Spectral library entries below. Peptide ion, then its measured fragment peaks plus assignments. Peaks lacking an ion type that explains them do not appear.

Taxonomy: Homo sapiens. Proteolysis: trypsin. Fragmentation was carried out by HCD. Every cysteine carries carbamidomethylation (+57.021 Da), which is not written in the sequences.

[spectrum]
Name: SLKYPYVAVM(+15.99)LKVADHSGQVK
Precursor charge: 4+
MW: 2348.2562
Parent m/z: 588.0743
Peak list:
110.072	11 [imm H]
129.103	100 [y1-H2O]
130.087	9 [y1-NH3]
136.076	43 [imm Y]
143.118	13 [internal VA-CO]
171.114	11 [internal VA]
173.129	39 [a2]
201.124	9 [b2]
233.130	33 [internal YP-CO]
261.125	28 [internal YP]
318.150	8 [internal AVM(+15.99)]
329.222	10 [b3]
360.194	14 [internal PYV]
470.748	7 [y9++]
474.272	12 [b4-H2O]
476.595	8 [y13+++]
492.285	36 [b4]
500.276	11 [y14+++]
518.297	21 [y5]
534.795	11 [y10++]
591.339	11 [y11++]
620.003	49 [y17+++]
632.861	9 [y12-CH4SO++]
655.354	24 [y6]
664.857	24 [y12++]
674.362	15 [y18+++]
682.386	7 [y13-CH4SO++]
714.391	22 [y13++]
717.913	18 [y14-CH4SO++]
749.908	40 [y14++]
752.400	29 [b6]
767.447	13 [y15-CH4SO++]
799.442	29 [y15++]
841.420	19 [y8]
851.480	9 [b7]
880.977	13 [y16++]
881.474	17 [y16++ iso1]
922.503	15 [b8]
929.502	12 [y17++]
940.490	21 [y9]
1068.579	7 [y10]
Chance of being right: 0.99

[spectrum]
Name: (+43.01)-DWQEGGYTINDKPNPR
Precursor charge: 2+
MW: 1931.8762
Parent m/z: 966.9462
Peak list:
159.091	63 [imm W]
175.119	10 [y1]
258.108	9 [internal QE]
272.171	26 [y2]
315.144	36 [internal WQ]
327.110	9 [b2-H2O]
345.119	27 [b2]
444.188	9 [internal WQE]
473.177	25 [b3]
483.267	91 [y4]
602.219	10 [b4]
611.363	91 [y5]
666.343	29 [y12++]
716.263	18 [b6]
726.388	19 [y6]
730.856	11 [y13++]
786.384	9 [y14-NH3++]
794.891	12 [y14++]
823.401	8 [y7-NH3]
840.430	52 [y7]
887.924	58 [y15++]
953.521	21 [y8]
957.936	10 [parent-H2O++]
958.434	78 [parent-NH3++]
1054.566	58 [y9]
1217.630	26 [y10]
1274.650	30 [y11]
1313.648	19 [y12-H2O]
1314.654	20 [y12-NH3]
1331.675	100 [y12]
1460.707	75 [y13]
Chance of being right: 0.99